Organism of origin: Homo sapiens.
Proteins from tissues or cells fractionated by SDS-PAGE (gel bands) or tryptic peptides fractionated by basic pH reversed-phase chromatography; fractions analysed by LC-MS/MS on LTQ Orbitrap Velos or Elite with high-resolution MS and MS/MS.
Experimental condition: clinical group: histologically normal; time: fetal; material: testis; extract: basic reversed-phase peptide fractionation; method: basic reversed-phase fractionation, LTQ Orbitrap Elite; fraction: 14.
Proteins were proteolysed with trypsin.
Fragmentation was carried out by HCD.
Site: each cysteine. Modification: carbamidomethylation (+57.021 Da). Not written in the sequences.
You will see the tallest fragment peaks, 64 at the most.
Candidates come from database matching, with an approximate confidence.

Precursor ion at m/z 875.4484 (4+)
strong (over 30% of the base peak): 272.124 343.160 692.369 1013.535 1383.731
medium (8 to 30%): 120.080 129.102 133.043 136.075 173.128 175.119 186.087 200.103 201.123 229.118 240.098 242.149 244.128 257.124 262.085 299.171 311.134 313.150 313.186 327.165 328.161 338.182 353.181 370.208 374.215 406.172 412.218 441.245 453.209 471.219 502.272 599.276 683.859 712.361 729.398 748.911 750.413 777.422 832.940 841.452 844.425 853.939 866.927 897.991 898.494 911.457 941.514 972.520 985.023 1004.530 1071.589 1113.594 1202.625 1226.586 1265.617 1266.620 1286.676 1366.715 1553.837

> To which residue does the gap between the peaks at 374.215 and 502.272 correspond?
Difference 128.057, in line with glutamine (Q) (residue mass 128.059).

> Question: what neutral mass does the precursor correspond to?
The value is 3497.764 Da, the product of (m/z − 1.00728) and 4.

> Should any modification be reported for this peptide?
Yes. To be listed: carbamylation on the N-terminus.

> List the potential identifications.
(+43.01)-DIAQQLQATCTSLGSSIQGLPTNVKDQVQQAR (0.99)

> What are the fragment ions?
133.043 -> C(cam) immonium, 173.128 -> internal SL-CO, 175.119 -> y1, 186.087 -> internal QG, 200.103 -> internal AQ, 201.123 -> internal SL, 242.149 -> internal QL, 244.128 -> a2, 257.124 -> internal QQ, 262.085 -> internal TC, 272.124 -> b2, 299.171 -> internal IQG, 313.150 -> internal PTN, 313.186 -> internal IAQ, 328.161 -> internal AQQ, 343.160 -> b3, 370.208 -> internal QQL, 374.215 -> y3, 412.218 -> internal PTNV, 441.245 -> internal IAQQ, 453.209 -> b4-H2O, 471.219 -> b4, 502.272 -> y4, 599.276 -> b5, 683.859 -> y12-NH3++, 692.369 -> y12++, 712.361 -> b6, 729.398 -> y6, 748.911 -> y13++, 777.422 -> y14++, 832.940 -> y15-NH3++, 841.452 -> y15++, 844.425 -> y7, 897.991 -> y16++, 898.494 -> y16++ iso1, 911.457 -> b8, 941.514 -> y17++, 972.520 -> y8, 985.023 -> y18++, 1004.530 -> y19-H2O++, 1013.535 -> y19++, 1071.589 -> y9, 1113.594 -> y21++, 1286.676 -> y11, 1366.715 -> y12-NH3, 1383.731 -> y12, 1553.837 -> y14

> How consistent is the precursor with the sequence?
Calc. m/z 875.4456, error +3.2 ppm.

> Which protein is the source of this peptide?
Perilipin-3 (PLIN3, O60664), residues 332 to 363.

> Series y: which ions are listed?
y1, y3, y4, y6, y7, y8, y9, y11, y12, y13, y14, y15, y16, y17, y18, y19 and y21.